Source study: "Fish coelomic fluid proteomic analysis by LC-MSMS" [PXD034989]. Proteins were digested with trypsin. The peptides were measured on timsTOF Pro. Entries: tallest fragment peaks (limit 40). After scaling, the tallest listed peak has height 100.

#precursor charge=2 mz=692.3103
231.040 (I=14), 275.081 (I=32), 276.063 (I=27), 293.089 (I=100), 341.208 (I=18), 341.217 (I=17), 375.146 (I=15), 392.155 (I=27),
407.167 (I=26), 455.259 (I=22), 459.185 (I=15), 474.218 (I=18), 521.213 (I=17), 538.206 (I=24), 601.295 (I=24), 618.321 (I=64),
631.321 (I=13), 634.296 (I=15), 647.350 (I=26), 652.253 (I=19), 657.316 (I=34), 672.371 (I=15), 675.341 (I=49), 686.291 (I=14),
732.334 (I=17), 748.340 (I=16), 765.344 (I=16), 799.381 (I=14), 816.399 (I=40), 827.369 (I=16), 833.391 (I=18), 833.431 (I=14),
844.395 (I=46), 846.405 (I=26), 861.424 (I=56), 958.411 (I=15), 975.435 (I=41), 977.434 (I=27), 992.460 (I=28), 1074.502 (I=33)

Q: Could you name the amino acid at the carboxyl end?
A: Asparagine, written N.

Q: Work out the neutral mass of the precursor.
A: Multiplying (m/z − 1.00728) by 2 gives a neutral mass of 1382.606 Da.

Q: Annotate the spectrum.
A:
293.089 → y2+
618.321 → b5+
861.424 → b7+
675.341 → b6+
844.395 → b7-NH3+
975.435 → b8-NH3+
1074.502 → b9-NH3+
275.081 → y2-H2O+
992.460 → b8+
392.155 → y3+
276.063 → y2-NH3+
647.350 → a6+
407.167 → internal YGW
601.295 → b5-NH3+
538.206 → internal YGWM
455.259 → b4+
341.217 → b3+
521.213 → internal NYGW
375.146 → internal GWM
833.431 → a7+

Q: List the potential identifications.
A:
- NLLNYGWMVC[Carbamidomethyl]N (prob. 99%)

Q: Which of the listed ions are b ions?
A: b3, b4, b5, b6, b7 and b8.

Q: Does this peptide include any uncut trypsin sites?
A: Missed cleavages: none.

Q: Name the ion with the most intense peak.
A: Identity of m/z 293.089: y2+ - the last 2 residues (CN), charge 1+.

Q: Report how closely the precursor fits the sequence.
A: Computed m/z 692.3128, giving -3.7 ppm error.